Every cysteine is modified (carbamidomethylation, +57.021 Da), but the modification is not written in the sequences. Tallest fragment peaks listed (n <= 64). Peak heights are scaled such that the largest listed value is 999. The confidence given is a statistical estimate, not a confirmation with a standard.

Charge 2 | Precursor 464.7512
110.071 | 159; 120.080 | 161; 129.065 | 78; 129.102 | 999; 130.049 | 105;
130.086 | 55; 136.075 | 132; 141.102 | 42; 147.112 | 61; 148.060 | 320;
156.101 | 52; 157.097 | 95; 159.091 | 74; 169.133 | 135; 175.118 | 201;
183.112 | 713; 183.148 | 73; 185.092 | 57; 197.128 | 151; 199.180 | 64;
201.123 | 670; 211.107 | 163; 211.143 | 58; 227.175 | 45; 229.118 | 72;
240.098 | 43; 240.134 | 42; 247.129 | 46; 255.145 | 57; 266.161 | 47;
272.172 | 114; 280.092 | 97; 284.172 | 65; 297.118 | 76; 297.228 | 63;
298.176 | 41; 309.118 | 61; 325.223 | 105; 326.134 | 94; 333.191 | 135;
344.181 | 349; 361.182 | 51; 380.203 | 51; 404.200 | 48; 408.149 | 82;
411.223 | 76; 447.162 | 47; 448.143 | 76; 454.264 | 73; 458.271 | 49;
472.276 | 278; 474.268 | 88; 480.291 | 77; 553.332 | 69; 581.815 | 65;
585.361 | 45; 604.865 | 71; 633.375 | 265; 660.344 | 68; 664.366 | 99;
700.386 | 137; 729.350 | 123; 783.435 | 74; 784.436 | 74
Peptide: EVDIKPVE (almost certain, 99%)
Mods: none
Formula: C41H69N9O15
Precursor error: -3.7 ppm
Backbone bonds with an ion: 6 of 7
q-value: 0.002
Measured neutral mass: 927.488 Da
Peptide ends: one end was not made by the enzyme
Stretches of unproven order: E1-V2
Interpreted peaks: 130.049 = y1-18, 148.060 = y1, 201.123 = a2, 211.107 = b2-18, 229.118 = b2, 247.129 = y2, 325.223 = KPV internal, 326.134 = b3-18, 344.181 = y3, 454.264 = y4-18, 472.276 = y4, 585.361 = y5, 664.366 = b6-18, 700.386 = y6

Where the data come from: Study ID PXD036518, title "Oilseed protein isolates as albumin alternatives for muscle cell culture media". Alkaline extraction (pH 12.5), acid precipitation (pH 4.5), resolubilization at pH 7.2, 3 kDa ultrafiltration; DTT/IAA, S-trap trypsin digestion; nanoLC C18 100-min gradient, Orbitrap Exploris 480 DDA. Sample details: organism: Brassica napus; material: rapeseed protein isolate; extract: alkaline extraction, acid precipitation, soluble at pH 7.2, ultrafiltration 3 kDa. The sample was digested using trypsin. Note that the data were acquired on Orbitrap Exploris 480 with HCD fragmentation.